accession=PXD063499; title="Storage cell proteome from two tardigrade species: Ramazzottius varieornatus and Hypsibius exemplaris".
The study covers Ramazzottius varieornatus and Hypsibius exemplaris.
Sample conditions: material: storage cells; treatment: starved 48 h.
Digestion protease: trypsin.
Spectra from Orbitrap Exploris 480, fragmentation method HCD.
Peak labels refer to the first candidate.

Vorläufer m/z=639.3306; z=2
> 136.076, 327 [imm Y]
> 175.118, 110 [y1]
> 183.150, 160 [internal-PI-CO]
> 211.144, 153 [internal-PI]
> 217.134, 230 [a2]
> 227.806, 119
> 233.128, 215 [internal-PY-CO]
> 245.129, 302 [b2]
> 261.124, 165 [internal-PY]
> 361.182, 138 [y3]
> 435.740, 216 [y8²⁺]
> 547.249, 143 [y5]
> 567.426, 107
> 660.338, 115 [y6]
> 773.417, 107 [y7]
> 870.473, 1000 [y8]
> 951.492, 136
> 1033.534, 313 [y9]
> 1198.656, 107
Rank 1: FPYPIIADADR [99%]
Modified residues: none | Formula: C60H88N14O17 | Precursor error: +1.1 ppm | Explained intensity: 89% | Bond coverage: 7 of 10 | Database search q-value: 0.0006 | Protein match: 1-Cys peroxiredoxin (BV898_18618, A0A9X6NHL1) | Organism: Hypsibius exemplaris | Observed mass: 1276.647 Da